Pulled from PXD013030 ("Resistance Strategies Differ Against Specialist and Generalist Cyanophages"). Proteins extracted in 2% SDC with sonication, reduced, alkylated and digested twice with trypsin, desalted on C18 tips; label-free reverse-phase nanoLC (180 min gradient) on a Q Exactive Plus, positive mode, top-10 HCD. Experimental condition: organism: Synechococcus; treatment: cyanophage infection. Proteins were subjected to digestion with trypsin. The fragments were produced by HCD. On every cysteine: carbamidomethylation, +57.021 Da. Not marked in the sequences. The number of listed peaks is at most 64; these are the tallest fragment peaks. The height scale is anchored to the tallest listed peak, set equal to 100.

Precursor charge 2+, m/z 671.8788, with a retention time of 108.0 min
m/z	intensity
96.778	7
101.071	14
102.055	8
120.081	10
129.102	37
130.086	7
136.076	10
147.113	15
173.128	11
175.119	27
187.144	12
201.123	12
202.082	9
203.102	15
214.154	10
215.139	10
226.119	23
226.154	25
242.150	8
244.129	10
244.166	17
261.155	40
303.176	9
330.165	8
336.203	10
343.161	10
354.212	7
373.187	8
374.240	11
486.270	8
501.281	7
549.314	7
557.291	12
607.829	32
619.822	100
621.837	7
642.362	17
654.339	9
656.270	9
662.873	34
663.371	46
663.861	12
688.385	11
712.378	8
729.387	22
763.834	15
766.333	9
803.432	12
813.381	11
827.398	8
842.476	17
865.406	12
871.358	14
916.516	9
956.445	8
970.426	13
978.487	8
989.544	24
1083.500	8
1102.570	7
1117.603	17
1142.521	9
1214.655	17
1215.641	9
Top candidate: KPQFLSPEQIR (99%)
PTMs: none; Molecular formula: C61H99N17O17; Calculated monoisotopic mass: 1341.7405 Da; Precursor mass error: +1.9 ppm; Matched intensity: 36%; Order not fixed by the main ion series: P7-I10
Fragment ions:
y1+	175.12
y5+	642.36
y6+	729.39
y7+	842.48
y8+	989.54
y9+	1117.60
y10+	1214.66
y10++	607.83
b2+	226.15
b3+	354.21
b4+	501.28
y8-H2O++	486.27
b3-H2O+	336.20
prec-H2O++	662.87
prec-NH3++	663.37
internal PQF	373.19
imm Q	101.07
imm E	102.06
imm F	120.08